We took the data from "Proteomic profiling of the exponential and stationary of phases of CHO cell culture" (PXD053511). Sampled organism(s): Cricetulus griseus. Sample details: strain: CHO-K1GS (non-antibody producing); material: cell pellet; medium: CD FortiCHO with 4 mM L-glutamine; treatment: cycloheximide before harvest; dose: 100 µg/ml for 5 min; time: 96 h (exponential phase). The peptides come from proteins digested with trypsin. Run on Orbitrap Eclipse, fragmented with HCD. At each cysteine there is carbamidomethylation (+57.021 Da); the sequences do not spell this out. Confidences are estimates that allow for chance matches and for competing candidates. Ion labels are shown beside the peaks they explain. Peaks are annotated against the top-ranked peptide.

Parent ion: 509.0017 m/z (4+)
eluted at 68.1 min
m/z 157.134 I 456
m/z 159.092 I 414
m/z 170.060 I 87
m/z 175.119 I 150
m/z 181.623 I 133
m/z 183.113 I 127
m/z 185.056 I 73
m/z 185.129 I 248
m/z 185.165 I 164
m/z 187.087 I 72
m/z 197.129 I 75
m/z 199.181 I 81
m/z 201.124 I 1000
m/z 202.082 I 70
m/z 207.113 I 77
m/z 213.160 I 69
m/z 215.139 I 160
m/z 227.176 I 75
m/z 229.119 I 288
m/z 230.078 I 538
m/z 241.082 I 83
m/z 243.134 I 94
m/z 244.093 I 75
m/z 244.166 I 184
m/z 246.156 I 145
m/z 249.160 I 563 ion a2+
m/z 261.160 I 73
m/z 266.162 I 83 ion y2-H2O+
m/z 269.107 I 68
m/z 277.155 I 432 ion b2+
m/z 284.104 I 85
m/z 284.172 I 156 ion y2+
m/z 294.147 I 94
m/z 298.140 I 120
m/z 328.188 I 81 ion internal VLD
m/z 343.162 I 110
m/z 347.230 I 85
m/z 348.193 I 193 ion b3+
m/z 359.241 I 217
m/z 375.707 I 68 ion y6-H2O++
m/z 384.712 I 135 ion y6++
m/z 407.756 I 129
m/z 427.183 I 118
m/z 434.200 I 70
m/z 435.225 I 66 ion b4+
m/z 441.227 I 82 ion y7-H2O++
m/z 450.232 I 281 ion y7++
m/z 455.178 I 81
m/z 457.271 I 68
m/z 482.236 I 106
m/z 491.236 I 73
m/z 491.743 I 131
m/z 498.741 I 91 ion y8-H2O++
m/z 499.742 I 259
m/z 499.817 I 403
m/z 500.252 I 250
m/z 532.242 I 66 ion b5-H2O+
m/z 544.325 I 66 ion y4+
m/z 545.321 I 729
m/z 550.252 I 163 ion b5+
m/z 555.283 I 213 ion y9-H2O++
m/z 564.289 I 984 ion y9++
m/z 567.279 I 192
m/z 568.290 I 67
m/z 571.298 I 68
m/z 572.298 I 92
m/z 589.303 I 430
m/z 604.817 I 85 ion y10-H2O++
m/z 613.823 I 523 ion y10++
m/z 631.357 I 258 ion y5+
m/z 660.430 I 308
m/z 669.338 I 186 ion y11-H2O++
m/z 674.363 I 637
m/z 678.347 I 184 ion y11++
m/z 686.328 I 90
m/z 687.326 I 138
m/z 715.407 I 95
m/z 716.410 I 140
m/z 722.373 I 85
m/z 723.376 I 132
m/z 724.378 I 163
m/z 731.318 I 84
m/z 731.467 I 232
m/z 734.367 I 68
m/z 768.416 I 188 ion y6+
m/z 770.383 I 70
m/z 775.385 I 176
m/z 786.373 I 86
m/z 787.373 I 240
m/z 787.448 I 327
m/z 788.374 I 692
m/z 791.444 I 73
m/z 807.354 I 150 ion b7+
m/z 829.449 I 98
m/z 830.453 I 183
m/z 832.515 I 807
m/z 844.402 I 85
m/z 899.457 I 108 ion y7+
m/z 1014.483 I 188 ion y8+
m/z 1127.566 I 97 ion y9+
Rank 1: LYASDQEVLDMHSFLHK
Conf.: 99%
Modified residues: none; Precursor mass error: +2.6 ppm; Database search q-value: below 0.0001; Stretches of unproven order: L1-Y2, F14-L15, H16-K17
Further peaks fit a co-eluting peptide: DNLEWLAR, 2+, precursor 508.76. Ions: y1+ = 175.119 | b2+ = 230.078 | y2+ = 246.156 | b3+ = 343.162 | y3+ = 359.241 | y4+ = 545.321 | y5+ = 674.363 | y6+ = 787.448